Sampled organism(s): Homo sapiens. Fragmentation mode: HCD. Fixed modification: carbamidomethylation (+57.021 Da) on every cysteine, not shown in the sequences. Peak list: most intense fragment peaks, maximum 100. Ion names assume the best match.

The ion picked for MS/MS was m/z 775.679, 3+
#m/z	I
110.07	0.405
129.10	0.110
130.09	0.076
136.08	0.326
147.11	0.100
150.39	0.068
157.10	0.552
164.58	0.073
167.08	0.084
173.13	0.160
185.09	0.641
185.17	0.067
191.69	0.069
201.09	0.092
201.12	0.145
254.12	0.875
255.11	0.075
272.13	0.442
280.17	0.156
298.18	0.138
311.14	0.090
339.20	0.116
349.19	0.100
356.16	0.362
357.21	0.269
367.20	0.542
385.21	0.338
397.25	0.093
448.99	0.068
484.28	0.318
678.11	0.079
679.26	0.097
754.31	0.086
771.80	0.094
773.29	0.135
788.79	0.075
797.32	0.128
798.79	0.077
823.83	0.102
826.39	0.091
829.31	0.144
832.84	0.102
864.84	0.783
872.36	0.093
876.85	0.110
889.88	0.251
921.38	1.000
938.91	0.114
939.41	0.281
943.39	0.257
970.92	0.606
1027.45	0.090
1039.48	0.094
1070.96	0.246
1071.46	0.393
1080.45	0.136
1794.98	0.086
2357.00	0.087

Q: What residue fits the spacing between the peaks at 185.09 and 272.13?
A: A gap of 87.04 fits serine (S), residue mass 87.03.

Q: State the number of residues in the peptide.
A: A total of 21 residues.

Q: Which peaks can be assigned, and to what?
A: 356.16 [y3] | 773.29 [y6] | 872.36 [y7] | 943.39 [y8] | 1080.45 [y9] | 771.80 [y13++] | 829.31 [y14++] | 864.84 [y15++] | 921.38 [y16++] | 970.92 [y17++] | 1027.45 [y18++] | 1070.96 [y19++] | 185.09 [b2] | 272.13 [b3] | 385.21 [b4] | 484.28 [b5] | 201.09 [y2-H2O] | 832.84 [y15-CH4SO++] | 938.91 [y17-CH4SO++] | 167.08 [b2-H2O] | 254.12 [b3-H2O] | 367.20 [b4-H2O] | 157.10 [a2] | 357.21 [a4] | 173.13 [internal SI-CO] | 201.12 [internal SI] | 280.17 [internal PSI-H2O] | 298.18 [internal PSI] | 397.25 [internal PSIV] | 110.07 [imm(H)] | 1071.46 [y19++ M+1]

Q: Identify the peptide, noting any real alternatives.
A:
* SPSIVLADADM(ox)EHAVEQCHEA (prob. 0.99)

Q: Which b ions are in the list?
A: b2, b3, b4 and b5.

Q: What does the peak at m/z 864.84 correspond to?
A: mz=864.84; ion=y15++; description=the last 15 residues (ADADMEHAVEQCHEA), charge 2+

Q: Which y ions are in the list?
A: y3, y6, y7, y8, y9, y13, y14, y15, y16, y17, y18 and y19.